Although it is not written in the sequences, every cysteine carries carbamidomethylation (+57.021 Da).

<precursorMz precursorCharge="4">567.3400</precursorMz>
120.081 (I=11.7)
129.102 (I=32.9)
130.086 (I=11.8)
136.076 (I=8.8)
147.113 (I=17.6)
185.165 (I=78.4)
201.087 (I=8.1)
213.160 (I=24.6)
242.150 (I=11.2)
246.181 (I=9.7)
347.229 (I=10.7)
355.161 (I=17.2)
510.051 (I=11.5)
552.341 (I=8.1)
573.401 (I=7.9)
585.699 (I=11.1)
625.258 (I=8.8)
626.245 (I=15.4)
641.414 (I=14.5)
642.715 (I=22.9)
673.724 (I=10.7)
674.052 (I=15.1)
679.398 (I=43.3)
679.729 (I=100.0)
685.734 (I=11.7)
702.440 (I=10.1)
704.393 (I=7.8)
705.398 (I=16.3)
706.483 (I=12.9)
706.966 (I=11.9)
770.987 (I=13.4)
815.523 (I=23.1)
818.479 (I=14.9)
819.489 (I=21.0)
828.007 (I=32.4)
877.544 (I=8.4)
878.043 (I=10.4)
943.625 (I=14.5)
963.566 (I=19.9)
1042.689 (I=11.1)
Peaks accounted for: y1 147.113, y2 246.181, y3 347.229, y5 573.401, y6 702.440, y7 815.523, y8 943.625, y9 1042.689, y13 2+ 770.987, y14 2+ 828.007, y14 3+ 552.341, y15 2+ 877.544, y17 2+ 963.566, y17 3+ 642.715, b2 213.160, y1-H2O 129.102, y1-NH3 130.086, y11-NH3 2+ 641.414, y14-NH3 2+ 819.489, a2 185.165, int. LQ 242.150, y15 2+ isotope 878.043
Best hit: VLQGDVNEIQKVKLEILTVK
Certainty: very high, 99%
Other contenders: nothing close
Mods: none | Chemical formula: C102H180N26O31 | Theoretical neutral mass: 2265.3308 Da | Matched intensity: 55% | Backbone bonds with an ion: 13 of 19 | Protein's organism: Homo sapiens | Observed mass: 2265.331 Da | Residues the ladder does not order: V1-L2, G4-D5, E8-K11

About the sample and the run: The biological source of the sample is Homo sapiens. Peptides were generated by digestion with trypsin. How were the ions fragmented? By HCD.